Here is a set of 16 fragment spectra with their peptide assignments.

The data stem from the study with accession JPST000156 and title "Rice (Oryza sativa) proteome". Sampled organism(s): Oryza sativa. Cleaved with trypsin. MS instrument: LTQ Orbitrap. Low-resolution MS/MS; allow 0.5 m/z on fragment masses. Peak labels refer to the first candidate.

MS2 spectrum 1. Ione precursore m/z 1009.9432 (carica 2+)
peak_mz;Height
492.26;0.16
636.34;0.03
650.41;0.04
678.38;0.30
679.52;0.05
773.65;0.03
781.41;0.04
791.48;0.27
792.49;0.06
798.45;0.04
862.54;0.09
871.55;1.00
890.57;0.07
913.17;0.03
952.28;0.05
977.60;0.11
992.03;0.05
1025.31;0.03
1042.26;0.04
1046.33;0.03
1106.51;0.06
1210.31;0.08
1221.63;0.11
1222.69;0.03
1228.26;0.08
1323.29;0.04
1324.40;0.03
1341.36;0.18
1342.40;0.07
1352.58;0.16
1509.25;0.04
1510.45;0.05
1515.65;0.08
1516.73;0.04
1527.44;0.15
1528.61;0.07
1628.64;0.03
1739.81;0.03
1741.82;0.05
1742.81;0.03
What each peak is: [(492.26, "y(4)"), (650.41, "b(5)-NH3"), (678.38, "y(5)"), (679.52, "y(5) M+1"), (781.41, "b(6)-NH3"), (791.48, "y(6)"), (792.49, "y(6) M+1"), (798.45, "b(6)"), (862.54, "y(14)-H2O++"), (871.55, "y(14)++"), (890.57, "y(7)"), (913.17, "b(7)"), (977.60, "y(8)"), (1025.31, "b(8)-NH3"), (1042.26, "b(8)"), (1106.51, "y(9)"), (1210.31, "b(10)-H2O"), (1221.63, "y(10)"), (1222.69, "y(10) M+1"), (1228.26, "b(10)"), (1341.36, "b(11)"), (1342.40, "b(11) M+1"), (1352.58, "y(11)"), (1515.65, "y(12)"), (1516.73, "y(12) M+1"), (1527.44, "b(12)"), (1528.61, "b(12) M+1"), (1628.64, "b(13)"), (1739.81, "b(14)-H2O"), (1741.82, "y(14)"), (1742.81, "y(14) M+1")]
Best candidate: YNPEYMDESVLWTESR - near certain, 99%
Observed mass: 2017.872 Da

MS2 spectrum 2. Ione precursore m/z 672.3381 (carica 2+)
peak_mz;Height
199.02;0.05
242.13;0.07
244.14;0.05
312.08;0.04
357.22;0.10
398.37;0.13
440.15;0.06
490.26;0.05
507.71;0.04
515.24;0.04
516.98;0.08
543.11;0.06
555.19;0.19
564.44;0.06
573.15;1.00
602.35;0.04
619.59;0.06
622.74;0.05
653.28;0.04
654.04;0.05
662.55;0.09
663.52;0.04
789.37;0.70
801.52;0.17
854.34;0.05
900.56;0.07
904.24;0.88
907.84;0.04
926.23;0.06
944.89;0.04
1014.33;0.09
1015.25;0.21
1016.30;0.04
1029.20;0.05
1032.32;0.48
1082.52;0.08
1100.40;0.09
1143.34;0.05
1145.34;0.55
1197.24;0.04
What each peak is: [(199.02, "b(2)"), (244.14, "y(2)-H2O"), (312.08, "b(3)"), (440.15, "b(4)"), (490.26, "y(4)"), (507.71, "y(9)-H2O++"), (555.19, "b(5)"), (573.15, "y(10)++"), (622.74, "y(11)++"), (789.37, "y(7)"), (854.34, "b(8)"), (904.24, "y(8)"), (1014.33, "y(9)-H2O"), (1015.25, "y(9)-NH3"), (1016.30, "y(9)-NH3 M+1"), (1032.32, "y(9)"), (1082.52, "b(10)"), (1145.34, "y(10)")]
Best candidate: VVIQDPSDEVDK - near certain, 99%
Observed mass: 1342.662 Da

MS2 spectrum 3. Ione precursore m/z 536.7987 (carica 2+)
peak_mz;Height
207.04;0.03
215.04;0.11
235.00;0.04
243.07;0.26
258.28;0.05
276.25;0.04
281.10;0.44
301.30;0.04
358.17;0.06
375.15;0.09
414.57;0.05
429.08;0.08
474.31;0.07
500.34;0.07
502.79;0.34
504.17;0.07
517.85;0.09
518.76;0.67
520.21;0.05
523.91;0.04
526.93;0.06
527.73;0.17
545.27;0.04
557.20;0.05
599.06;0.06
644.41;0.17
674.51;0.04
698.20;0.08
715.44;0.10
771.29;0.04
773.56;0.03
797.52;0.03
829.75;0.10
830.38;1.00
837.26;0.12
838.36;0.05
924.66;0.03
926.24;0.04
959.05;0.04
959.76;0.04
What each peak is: [(215.04, "a(2)"), (243.07, "b(2)"), (276.25, "y(2)"), (375.15, "y(3)"), (429.08, "b(4)"), (474.31, "y(4)"), (527.73, "parent-H2O++"), (545.27, "y(5)"), (599.06, "b(6)"), (644.41, "y(6)"), (715.44, "y(7)"), (797.52, "b(8)"), (830.38, "y(8)"), (926.24, "b(9)")]
Best candidate: IEDAVAVVEK - near certain, 99%
Source protein: Drought-inducible protein 1OS (Os01g0785700, A0A0P0V920)
Taxon: Oryza sativa
Observed mass: 1071.583 Da

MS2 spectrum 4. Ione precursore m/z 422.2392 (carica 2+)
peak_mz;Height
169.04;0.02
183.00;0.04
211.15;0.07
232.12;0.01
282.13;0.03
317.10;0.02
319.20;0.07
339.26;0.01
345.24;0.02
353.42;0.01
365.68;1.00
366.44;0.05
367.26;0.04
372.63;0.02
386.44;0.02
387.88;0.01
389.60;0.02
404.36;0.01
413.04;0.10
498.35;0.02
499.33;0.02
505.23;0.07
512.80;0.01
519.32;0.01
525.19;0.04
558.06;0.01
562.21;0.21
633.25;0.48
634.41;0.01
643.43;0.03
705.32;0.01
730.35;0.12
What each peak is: [(183.00, "a(2)"), (211.15, "b(2)"), (232.12, "y(2)"), (282.13, "b(3)"), (317.10, "y(6)++"), (319.20, "y(3)"), (365.68, "y(7)++"), (413.04, "parent-H2O++"), (505.23, "y(4)"), (525.19, "b(5)"), (562.21, "y(5)"), (633.25, "y(6)"), (634.41, "y(6) M+1"), (730.35, "y(7)")]
Best candidate: LPAGWSGR - near certain, 99%
Source protein: Os06g0691200 protein (Os06g0691200, Q654Y4)
Taxon: Oryza sativa
Observed mass: 842.464 Da

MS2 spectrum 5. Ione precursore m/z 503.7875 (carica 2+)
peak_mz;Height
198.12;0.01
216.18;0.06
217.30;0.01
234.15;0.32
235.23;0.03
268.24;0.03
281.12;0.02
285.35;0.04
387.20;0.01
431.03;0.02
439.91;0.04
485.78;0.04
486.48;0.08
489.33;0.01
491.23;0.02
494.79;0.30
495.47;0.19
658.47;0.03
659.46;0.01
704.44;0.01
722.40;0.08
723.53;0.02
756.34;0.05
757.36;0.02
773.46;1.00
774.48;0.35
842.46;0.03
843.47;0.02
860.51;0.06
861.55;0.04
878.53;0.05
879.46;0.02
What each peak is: [(216.18, "y(2)-H2O"), (234.15, "y(2)"), (268.24, "b(2)-NH3"), (285.35, "b(2)"), (439.91, "y(7)++"), (494.79, "parent-H2O++"), (658.47, "b(5)"), (659.46, "b(5) M+1"), (704.44, "y(6)-H2O"), (722.40, "y(6)"), (723.53, "y(6) M+1"), (756.34, "b(6)-NH3"), (757.36, "b(6)-NH3 M+1"), (773.46, "b(6)"), (774.48, "b(6) M+1"), (842.46, "b(7)-H2O"), (878.53, "y(7)"), (879.46, "y(7) M+1")]
Best candidate: KRPIYDSK - near certain, 99%
Observed mass: 1005.560 Da

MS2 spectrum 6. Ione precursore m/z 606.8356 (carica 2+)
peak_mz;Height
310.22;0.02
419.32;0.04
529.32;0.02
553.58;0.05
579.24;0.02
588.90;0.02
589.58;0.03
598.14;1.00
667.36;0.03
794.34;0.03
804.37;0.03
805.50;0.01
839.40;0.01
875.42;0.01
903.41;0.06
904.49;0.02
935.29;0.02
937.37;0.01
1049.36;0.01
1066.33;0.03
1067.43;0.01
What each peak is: [(419.32, "a(4)"), (598.14, "parent-H2O++"), (667.36, "y(6)"), (839.40, "b(8)"), (1066.33, "b(10)")]
Best candidate: QFGNVGHVINK - very likely, 90%
Observed mass: 1211.657 Da

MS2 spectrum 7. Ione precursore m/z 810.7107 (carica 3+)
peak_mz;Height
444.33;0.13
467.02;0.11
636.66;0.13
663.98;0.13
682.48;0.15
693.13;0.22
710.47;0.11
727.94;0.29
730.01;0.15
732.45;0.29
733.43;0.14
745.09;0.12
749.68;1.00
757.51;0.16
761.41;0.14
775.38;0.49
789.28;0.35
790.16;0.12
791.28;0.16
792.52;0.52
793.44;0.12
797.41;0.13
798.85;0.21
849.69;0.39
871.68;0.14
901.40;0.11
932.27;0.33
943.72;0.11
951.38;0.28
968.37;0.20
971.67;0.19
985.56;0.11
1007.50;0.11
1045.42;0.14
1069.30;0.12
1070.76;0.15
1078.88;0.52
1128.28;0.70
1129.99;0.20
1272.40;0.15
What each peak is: [(636.66, "b(12)++"), (693.13, "b(13)++"), (730.01, "y(13)++"), (732.45, "y(6)"), (733.43, "y(6) M+1"), (749.68, "b(14)++"), (797.41, "b(15)-H2O++"), (849.69, "b(16)++"), (901.40, "b(8)"), (932.27, "y(8)"), (1045.42, "y(9)"), (1078.88, "b(20)++"), (1128.28, "b(21)++"), (1272.40, "b(12)")]
Best candidate: EANENLDDAGNELILSDEDVVR - very likely, 90%
Source protein: Prefoldin subunit 4 (Os03g0628900, A0A8J8YMT8)
Taxon: Oryza sativa
Observed mass: 2429.110 Da

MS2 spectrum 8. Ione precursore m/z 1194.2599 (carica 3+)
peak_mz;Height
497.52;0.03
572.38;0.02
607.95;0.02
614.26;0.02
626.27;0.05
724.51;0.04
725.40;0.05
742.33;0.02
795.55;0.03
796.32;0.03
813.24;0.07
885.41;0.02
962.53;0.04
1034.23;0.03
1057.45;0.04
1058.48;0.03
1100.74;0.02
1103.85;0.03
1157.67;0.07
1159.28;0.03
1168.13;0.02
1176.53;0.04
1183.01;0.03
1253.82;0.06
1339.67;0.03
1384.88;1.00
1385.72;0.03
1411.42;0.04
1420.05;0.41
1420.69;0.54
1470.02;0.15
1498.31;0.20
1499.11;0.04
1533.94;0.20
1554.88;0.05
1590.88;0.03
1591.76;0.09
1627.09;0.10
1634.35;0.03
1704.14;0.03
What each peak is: [(572.38, "y(5)"), (626.27, "b(7)-NH3"), (725.40, "b(8)-NH3"), (742.33, "b(8)"), (795.55, "b(9)-H2O"), (796.32, "b(9)-NH3"), (813.24, "b(9)"), (962.53, "y(19)++"), (1057.45, "y(10)"), (1058.48, "y(10) M+1"), (1100.74, "y(21)++"), (1157.67, "y(22)++"), (1339.67, "b(27)-H2O++"), (1384.88, "y(26)++"), (1420.69, "y(27)++"), (1470.02, "y(28)++"), (1498.31, "y(29)++"), (1533.94, "y(30)++"), (1554.88, "b(31)++"), (1591.76, "y(31)++"), (1627.09, "y(32)++"), (1704.14, "b(34)++")]
Best candidate: QSLADAGVAPEEVNYINAHATSTLAGDLAEVNAIR - very likely, 90%
Observed mass: 3579.758 Da

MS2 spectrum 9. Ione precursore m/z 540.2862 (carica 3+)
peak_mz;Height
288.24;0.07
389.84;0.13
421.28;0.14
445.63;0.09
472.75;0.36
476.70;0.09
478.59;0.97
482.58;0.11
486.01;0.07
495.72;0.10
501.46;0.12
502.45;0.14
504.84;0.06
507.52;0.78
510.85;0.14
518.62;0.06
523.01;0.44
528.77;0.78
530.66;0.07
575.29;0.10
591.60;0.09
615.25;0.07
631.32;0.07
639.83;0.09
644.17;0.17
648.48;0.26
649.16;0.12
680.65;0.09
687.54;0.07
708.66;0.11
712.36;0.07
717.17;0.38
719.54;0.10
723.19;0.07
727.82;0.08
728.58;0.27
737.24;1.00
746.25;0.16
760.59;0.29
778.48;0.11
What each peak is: [(288.24, "b(5)++"), (389.84, "y(6)++"), (421.28, "b(7)++ or b(4)-NH3"), (478.59, "y(11)+++"), (507.52, "y(12)+++"), (523.01, "y(8)++"), (575.29, "b(5)"), (591.60, "y(9)++"), (648.48, "y(10)++"), (680.65, "b(11)++"), (712.36, "b(6)"), (717.17, "y(11)++"), (737.24, "b(12)++"), (760.59, "y(12)++"), (778.48, "y(6)")]
Best candidate: VSHNHHEYKNLLK - near certain, 99%
Source protein: H+-exporting ATPase (Os01g0659200, A2ZW71)
Taxon: Oryza sativa
Observed mass: 1617.837 Da

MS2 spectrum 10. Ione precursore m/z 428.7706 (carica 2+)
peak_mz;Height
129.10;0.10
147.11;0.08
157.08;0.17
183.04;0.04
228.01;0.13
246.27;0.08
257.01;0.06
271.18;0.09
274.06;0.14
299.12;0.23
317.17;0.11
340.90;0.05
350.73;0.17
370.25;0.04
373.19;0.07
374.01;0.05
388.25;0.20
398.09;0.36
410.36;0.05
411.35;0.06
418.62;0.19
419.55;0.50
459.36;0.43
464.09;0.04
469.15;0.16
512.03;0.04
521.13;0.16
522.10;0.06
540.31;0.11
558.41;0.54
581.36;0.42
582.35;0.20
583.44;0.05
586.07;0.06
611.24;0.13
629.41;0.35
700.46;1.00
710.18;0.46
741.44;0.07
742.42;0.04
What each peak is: [(129.10, "a(2) or y(1)-H2O"), (147.11, "y(1)"), (157.08, "b(2)"), (228.01, "b(3)"), (246.27, "y(2)"), (271.18, "a(4)"), (299.12, "b(4)"), (317.17, "y(3)"), (350.73, "y(8)++"), (388.25, "y(4)"), (398.09, "b(5)"), (419.55, "parent-H2O++"), (459.36, "y(5)"), (469.15, "b(6)"), (540.31, "b(7)"), (558.41, "y(6)"), (611.24, "b(8)"), (629.41, "y(7)"), (700.46, "y(8)")]
Best candidate: GVAAVAAAVK - near certain, 99%
Observed mass: 855.527 Da

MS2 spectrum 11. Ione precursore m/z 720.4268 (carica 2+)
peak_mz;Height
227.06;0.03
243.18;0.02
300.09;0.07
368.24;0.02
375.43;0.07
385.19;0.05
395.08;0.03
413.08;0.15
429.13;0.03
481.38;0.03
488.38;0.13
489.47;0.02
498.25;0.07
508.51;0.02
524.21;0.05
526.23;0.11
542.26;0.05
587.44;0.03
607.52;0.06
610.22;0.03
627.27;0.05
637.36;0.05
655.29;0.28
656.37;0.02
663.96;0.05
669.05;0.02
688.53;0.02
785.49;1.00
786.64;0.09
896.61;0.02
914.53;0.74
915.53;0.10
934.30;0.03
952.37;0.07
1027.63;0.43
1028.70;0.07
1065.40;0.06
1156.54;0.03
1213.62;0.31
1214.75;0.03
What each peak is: [(227.06, "b(2)"), (385.19, "a(4)"), (395.08, "b(4)-H2O"), (413.08, "b(4)"), (488.38, "y(4)"), (489.47, "y(4) M+1"), (498.25, "a(5)"), (526.23, "b(5)"), (587.44, "y(5)"), (607.52, "y(11)++"), (627.27, "a(6)"), (637.36, "b(6)-H2O"), (655.29, "b(6)"), (656.37, "b(6) M+1"), (663.96, "y(12)++"), (688.53, "y(6)"), (785.49, "y(7)"), (786.64, "y(7) M+1"), (896.61, "y(8)-H2O"), (914.53, "y(8)"), (915.53, "y(8) M+1"), (952.37, "b(9)"), (1027.63, "y(9)"), (1028.70, "y(9) M+1"), (1065.40, "b(10)"), (1156.54, "y(10)"), (1213.62, "y(11)"), (1214.75, "y(11) M+1")]
Best candidate: ILGEIEPTVLSIR - near certain, 99%
Observed mass: 1438.839 Da

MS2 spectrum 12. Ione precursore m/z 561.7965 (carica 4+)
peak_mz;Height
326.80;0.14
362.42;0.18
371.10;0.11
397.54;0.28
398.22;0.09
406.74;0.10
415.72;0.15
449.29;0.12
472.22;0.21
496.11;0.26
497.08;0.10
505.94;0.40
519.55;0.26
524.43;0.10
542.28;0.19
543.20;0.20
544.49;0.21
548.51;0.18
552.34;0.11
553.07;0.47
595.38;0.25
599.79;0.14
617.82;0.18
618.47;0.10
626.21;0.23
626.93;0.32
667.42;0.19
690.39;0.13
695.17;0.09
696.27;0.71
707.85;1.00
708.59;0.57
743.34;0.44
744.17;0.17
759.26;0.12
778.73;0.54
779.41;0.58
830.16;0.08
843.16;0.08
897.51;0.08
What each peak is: [(449.29, "y(8)++"), (496.11, "y(13)+++"), (505.94, "y(9)++"), (542.28, "b(6)-H2O"), (543.20, "b(6)-NH3"), (552.34, "b(11)-H2O++"), (626.21, "y(11)++"), (696.27, "y(19)+++"), (707.85, "y(12)++"), (743.34, "y(13)++"), (759.26, "b(8)"), (779.41, "y(14)++"), (843.16, "y(15)++"), (897.51, "y(8)")]
Best candidate: GTSSQVQAAYQLIQDSLAAHR - near certain, 99%
Source protein: Nucleic acid binding protein (OsJ_32483, A0A8J8YKK3)
Taxon: Oryza sativa
Observed mass: 2243.157 Da

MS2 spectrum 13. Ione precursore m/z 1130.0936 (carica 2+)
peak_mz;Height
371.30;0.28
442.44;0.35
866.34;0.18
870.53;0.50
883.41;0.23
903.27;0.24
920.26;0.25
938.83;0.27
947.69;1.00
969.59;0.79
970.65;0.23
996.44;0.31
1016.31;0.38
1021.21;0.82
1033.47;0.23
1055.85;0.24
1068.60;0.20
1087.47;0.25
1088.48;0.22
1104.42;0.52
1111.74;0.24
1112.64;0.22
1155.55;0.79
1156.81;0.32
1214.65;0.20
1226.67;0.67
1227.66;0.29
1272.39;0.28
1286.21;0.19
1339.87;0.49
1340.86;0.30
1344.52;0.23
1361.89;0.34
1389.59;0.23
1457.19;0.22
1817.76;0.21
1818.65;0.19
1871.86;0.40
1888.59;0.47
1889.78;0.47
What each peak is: [(371.30, "y(3)"), (442.44, "y(4)"), (870.53, "y(8)"), (903.27, "b(8)-NH3"), (920.26, "b(8)"), (947.69, "y(18)++"), (969.59, "y(9)"), (970.65, "y(9) M+1"), (1021.21, "y(19)++"), (1033.47, "b(9)"), (1068.60, "y(10)"), (1087.47, "b(10)-NH3"), (1104.42, "b(10)"), (1155.55, "y(11)"), (1226.67, "y(12)"), (1227.66, "y(12) M+1"), (1339.87, "y(13)"), (1340.86, "y(13) M+1"), (1389.59, "b(13)"), (1817.76, "b(17)"), (1818.65, "b(17) M+1")]
Best candidate: AFFPDENVLASVVNSNLAPVR - near certain, 99%
Observed mass: 2258.173 Da

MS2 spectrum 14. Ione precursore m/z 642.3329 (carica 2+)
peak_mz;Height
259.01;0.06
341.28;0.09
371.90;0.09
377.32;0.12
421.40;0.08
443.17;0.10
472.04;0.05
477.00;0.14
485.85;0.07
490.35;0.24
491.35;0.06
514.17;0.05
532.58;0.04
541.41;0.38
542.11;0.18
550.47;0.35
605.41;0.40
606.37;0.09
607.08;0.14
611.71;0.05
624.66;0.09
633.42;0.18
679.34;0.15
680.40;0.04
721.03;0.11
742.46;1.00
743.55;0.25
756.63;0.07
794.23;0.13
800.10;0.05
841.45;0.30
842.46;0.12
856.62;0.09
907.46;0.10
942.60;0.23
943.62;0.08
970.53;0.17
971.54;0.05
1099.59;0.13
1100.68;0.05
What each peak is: [(259.01, "y(2)-NH3"), (371.90, "y(6)++"), (377.32, "y(3)"), (421.40, "y(7)++"), (443.17, "b(4)"), (477.00, "y(8)-H2O++"), (485.85, "y(8)++"), (490.35, "y(4)"), (491.35, "y(4) M+1"), (541.41, "y(9)-H2O++"), (550.47, "y(9)++"), (605.41, "y(5)"), (606.37, "y(5) M+1"), (607.08, "y(10)++"), (633.42, "parent-H2O++"), (679.34, "b(6)"), (680.40, "b(6) M+1"), (742.46, "y(6)"), (743.55, "y(6) M+1"), (841.45, "y(7)"), (842.46, "y(7) M+1"), (907.46, "b(8)"), (970.53, "y(8)"), (971.54, "y(8) M+1"), (1099.59, "y(9)"), (1100.68, "y(9) M+1")]
Best candidate: ALEEVHDLTTR - near certain, 99%
Source protein: Uncharacterized protein (OsJ_08332, B9F2X6)
Taxon: Oryza sativa
Observed mass: 1282.651 Da

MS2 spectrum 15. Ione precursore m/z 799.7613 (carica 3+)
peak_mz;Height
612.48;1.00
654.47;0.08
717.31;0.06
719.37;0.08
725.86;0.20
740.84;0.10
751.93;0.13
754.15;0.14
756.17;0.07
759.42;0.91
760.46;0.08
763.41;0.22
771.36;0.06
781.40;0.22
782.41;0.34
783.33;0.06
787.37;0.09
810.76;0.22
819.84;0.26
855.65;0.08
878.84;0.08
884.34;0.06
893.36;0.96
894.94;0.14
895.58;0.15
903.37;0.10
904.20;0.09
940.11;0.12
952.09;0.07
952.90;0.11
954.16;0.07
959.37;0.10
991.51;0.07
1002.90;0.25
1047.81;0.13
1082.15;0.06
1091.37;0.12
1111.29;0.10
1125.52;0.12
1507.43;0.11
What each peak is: [(612.48, "y(5)"), (751.93, "y(13)++"), (759.42, "y(6)"), (760.46, "y(6) M+1"), (763.41, "b(15)++"), (782.41, "b(8)"), (783.33, "b(8) M+1"), (819.84, "b(16)++"), (884.34, "b(17)-H2O++"), (893.36, "b(17)++"), (895.58, "b(9)"), (940.11, "y(17)-H2O++"), (959.37, "y(8)"), (991.51, "b(19)++"), (1091.37, "b(11)")]
Best candidate: AGEQDPALLPVFEASLFPVLQR - very likely, 90%
Observed mass: 2396.262 Da

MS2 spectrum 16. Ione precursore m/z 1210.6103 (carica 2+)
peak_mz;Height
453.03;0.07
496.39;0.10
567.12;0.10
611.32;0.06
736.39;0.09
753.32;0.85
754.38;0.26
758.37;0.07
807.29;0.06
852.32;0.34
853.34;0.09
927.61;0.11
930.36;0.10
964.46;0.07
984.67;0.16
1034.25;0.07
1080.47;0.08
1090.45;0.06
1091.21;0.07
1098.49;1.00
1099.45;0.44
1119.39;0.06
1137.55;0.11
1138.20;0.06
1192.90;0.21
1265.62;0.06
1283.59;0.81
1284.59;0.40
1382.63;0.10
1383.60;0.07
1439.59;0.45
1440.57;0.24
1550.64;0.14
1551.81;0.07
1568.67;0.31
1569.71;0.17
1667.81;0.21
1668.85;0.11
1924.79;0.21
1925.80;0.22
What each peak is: [(453.03, "b(4)"), (496.39, "y(4)"), (567.12, "b(5)"), (611.32, "y(5)"), (736.39, "b(6)-NH3"), (753.32, "b(6)"), (754.38, "b(6) M+1"), (758.37, "y(6)"), (852.32, "b(7)"), (853.34, "b(7) M+1"), (927.61, "y(17)++"), (930.36, "y(8)"), (964.46, "b(8)-NH3"), (984.67, "y(18)++"), (1034.25, "y(19)++"), (1080.47, "y(10)-H2O"), (1090.45, "y(20)++"), (1098.49, "y(10)"), (1099.45, "y(10) M+1"), (1119.39, "b(10)-H2O"), (1137.55, "b(10)"), (1265.62, "y(12)-H2O"), (1283.59, "y(12)"), (1284.59, "y(12) M+1"), (1382.63, "y(13)"), (1383.60, "y(13) M+1"), (1439.59, "y(14)"), (1440.57, "y(14) M+1"), (1550.64, "y(15)-H2O"), (1551.81, "y(15)-H2O M+1"), (1568.67, "y(15)"), (1569.71, "y(15) M+1"), (1667.81, "y(16)"), (1668.85, "y(16) M+1"), (1924.79, "b(18)"), (1925.80, "b(18) M+1")]
Best candidate: [Gln->pyro-Glu]-QELVNWVEGVGKPATAFDFTTK - near certain, 99%
Source protein: Alpha-amylase isozyme 3E (AMY1.4, P27934)
Taxon: Oryza sativa
Observed mass: 2419.206 Da